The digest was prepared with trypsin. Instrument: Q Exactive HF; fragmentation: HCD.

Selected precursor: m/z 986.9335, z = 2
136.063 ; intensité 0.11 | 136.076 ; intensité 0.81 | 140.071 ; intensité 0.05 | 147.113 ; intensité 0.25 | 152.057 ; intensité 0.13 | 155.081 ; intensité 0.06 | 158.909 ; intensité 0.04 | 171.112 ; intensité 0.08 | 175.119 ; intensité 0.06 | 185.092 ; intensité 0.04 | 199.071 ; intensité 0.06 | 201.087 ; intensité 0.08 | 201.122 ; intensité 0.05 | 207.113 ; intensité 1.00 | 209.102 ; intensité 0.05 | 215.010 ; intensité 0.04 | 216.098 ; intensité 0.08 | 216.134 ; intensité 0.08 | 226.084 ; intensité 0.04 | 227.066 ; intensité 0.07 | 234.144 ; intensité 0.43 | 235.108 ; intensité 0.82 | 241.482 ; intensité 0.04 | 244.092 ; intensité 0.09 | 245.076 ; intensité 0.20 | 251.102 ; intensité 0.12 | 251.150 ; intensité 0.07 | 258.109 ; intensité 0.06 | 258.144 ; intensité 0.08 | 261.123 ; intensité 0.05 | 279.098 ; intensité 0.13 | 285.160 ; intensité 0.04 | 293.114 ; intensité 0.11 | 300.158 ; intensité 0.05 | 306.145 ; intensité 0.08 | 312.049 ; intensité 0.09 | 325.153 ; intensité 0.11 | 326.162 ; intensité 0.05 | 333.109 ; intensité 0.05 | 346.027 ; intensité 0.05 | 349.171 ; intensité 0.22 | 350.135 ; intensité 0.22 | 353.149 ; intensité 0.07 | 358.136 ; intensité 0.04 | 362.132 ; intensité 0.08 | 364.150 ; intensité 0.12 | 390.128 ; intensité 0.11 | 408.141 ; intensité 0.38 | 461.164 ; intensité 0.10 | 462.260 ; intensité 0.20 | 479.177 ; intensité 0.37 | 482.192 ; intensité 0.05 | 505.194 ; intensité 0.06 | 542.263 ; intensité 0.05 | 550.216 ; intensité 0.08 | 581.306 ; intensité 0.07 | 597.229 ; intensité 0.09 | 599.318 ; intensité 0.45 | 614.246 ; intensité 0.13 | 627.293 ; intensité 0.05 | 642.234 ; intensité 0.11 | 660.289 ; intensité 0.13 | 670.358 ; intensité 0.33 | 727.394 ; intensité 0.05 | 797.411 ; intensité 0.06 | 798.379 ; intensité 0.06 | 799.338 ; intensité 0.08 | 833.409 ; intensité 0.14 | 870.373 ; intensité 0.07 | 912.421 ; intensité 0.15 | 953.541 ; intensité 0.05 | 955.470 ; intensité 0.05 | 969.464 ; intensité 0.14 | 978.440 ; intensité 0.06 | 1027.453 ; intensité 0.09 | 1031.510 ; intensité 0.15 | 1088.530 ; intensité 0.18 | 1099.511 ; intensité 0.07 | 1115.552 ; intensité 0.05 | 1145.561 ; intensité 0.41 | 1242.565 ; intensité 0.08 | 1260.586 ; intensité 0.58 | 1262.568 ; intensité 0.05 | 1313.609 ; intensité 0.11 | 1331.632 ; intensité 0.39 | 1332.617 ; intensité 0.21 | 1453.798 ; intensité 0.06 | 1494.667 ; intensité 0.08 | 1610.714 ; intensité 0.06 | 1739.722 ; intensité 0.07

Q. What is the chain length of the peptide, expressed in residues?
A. 18 residues in total.

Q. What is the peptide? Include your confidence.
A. AYEDYAN[+0.9840]GGPTYAHLDSK 99%

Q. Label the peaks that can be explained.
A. 147.113 [y1]; 234.144 [y2]; 349.171 [y3]; 462.260 [y4]; 599.318 [y5]; 670.358 [y6]; 833.409 [y7]; 1031.510 [y9]; 1088.530 [y10]; 1145.561 [y11]; 1260.586 [y12]; 1331.632 [y13]; 1494.667 [y14]; 235.108 [b2]; 364.150 [b3]; 479.177 [b4]; 642.234 [b5]; 1739.722 [b16]; 870.373 [b16++]; 216.134 [y2-H2O]; 581.306 [y5-H2O]; 1242.565 [y12-H2O]; 1313.609 [y13-H2O]; 461.164 [b4-H2O]; 207.113 [a2]; 614.246 [a5]; 155.081 [GP internal]; 209.102 [AH internal]; 227.066 [ED-H2O internal]; 244.092 [AN[+0.9840]G internal]; 245.076 [ED internal]; 251.102 [DY-CO internal]; 251.150 [HL internal]; 279.098 [DY internal]; 293.114 [YE internal]; 350.135 [DYA internal]; 390.128 [YED-H2O internal]; 408.141 [YED internal]; 136.076 [immonium Y]

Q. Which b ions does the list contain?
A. b2, b3, b4, b5 and b16.